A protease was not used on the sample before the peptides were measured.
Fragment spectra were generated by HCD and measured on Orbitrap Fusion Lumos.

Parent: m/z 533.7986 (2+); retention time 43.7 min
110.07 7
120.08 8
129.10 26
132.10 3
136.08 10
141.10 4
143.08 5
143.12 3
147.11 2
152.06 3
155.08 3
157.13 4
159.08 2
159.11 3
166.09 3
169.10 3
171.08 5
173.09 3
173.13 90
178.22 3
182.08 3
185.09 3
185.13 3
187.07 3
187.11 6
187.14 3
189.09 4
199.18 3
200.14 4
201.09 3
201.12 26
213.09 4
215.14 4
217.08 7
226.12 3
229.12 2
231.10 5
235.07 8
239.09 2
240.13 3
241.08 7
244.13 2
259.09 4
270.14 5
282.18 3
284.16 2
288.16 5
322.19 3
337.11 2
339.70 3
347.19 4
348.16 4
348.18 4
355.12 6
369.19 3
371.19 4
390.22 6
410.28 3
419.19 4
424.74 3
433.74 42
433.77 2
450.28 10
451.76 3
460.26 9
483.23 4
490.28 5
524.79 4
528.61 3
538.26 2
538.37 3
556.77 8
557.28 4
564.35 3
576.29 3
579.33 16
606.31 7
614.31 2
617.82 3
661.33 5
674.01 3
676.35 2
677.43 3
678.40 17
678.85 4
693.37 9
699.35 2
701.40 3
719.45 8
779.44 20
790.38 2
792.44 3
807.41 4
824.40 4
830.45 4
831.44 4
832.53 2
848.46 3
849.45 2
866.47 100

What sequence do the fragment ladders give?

Precursor at m/z 533.7986 and 2+, hence neutral mass 1065.583 Da.

The y series is read from the C-terminus and starts from water plus a proton (19.018):
y1 166.09: +147.07 = F
y2 322.19: +156.10 = R
y3 450.28: +128.09 = K
y4 579.33: +129.05 = E
y5 678.40: +99.07 = V
y6 779.44: +101.04 = T
y7 866.47: +87.03 = S
Gap between the last y ion and the whole peptide (MH+): 200.12 = a gap (could be L/I + S, or T + V, in either order)

Starting from a proton (1.007), the b series reads from the N-terminus:
b2 201.12: +200.11 = a gap (could be L/I + S, or T + V, in either order)
b3 288.16: +87.04 = S

These singly charged ions give only part of the sequence: <200.11>STVEKRF.

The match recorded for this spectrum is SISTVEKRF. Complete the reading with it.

200.11: SI, 200.116 by calculation
Whole peptide: calculated 1065.582 Da, measured 1065.583.

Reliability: very high, 99%
What each peak is: immonium F = 120.08; y1 = 166.09; int(ST-18) = 171.08; a2 = 173.13; int(ST) = 189.09; b2 = 201.12; int(VE) = 229.12; b3-18 = 270.14; b3 = 288.16; y2 = 322.19; y5^2 = 339.70; b4-18 = 371.19; y6^2 = 390.22; y7-18^2 = 424.74; y7^2 = 433.74; y3 = 450.28; y8^2 = 490.28; p-18^2 = 524.79; y4 = 579.33; y5 = 678.40; y6 = 779.44; y7-18 = 848.46; y7-17 = 849.45; y7 = 866.47